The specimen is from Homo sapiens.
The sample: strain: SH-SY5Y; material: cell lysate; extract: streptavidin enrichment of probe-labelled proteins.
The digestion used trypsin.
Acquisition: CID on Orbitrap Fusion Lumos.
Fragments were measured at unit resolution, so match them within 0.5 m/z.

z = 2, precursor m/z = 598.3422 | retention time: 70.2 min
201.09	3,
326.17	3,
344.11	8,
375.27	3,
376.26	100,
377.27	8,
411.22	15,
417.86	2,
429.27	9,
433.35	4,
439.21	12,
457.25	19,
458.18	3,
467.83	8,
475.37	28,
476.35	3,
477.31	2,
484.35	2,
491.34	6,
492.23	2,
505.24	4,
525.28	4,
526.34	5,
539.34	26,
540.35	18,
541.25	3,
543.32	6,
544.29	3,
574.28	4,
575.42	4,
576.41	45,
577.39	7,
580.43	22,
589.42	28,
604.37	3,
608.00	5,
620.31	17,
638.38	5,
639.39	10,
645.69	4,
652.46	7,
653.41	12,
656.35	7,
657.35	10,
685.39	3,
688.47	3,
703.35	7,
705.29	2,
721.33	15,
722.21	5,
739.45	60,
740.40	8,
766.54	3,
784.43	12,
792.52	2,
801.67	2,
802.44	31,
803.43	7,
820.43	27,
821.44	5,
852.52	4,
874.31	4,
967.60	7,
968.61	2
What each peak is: 376.26 (y1 +K(tmt)) | 475.37 (y2 +V) | 576.41 (y3 +T) | 739.45 (y4 +Y) | 852.52 (y5 +I) | 967.60 (y6 +D) | 484.35 (y6++) | 344.11 (b3 +EVD) | 457.25 (b4 +I) | 620.31 (b5 +Y) | 721.33 (b6 +T) | 820.43 (b7 +V) | 326.17 (b3-H2O) | 439.21 (b4-H2O) | 703.35 (b6-H2O) | 802.44 (b7-H2O) | 201.09 (a2) | 429.27 (a4) | 589.42 (precursor-H2O++) | 377.27 (y1 isotope) | 458.18 (b4 isotope) | 476.35 (y2 isotope) | 577.39 (y3 isotope) | 722.21 (b6 isotope) | 740.40 (y4 isotope) | 803.43 (b7-H2O isotope) | 821.44 (b7 isotope) | 968.61 (y6 isotope)
Candidates, best first:
1. EVDIYTVK(tmt): confident, 99%
Elemental formula: C52[13C]4H91N10[15N]O17
Error: -0.0 ppm
Backbone bonds with an ion: 6 of 7
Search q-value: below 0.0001